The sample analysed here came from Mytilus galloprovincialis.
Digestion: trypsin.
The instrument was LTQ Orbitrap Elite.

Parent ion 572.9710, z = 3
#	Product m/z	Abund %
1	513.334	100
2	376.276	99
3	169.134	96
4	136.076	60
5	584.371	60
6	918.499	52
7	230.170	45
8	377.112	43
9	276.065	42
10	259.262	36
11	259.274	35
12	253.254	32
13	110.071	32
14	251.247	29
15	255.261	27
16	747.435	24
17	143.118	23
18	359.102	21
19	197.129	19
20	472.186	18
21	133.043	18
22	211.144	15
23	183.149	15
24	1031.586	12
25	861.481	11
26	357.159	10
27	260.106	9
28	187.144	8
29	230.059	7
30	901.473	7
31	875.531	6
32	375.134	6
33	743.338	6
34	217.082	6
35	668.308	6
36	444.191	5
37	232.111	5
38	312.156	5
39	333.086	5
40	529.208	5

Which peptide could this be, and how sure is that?
IPVC[Carbamidomethyl]DTLGNYAHK[TMT6plex]
Confidence in the match: 99%

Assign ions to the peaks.
110.071 imm(H) | 133.043 imm(C(cam)) | 136.076 imm(Y) | 169.134 int. PV-CO | 183.149 a2 | 197.129 int. PV | 211.144 b2 | 217.082 int. DT | 230.170 whole tag | 232.111 int. VC[Carbamidomethyl]-CO | 260.106 int. VC[Carbamidomethyl] | 276.065 int. C[Carbamidomethyl]D | 357.159 int. PVC[Carbamidomethyl] | 359.102 int. C[Carbamidomethyl]DT-H2O | 375.134 int. VC[Carbamidomethyl]D | 376.276 y1 | 377.112 int. C[Carbamidomethyl]DT | 472.186 int. PVC[Carbamidomethyl]D | 513.334 y2 | 584.371 y3 | 668.308 b6-H2O | 747.435 y4 | 861.481 y5 | 901.473 y6-NH3 | 918.499 y6 | 1031.586 y7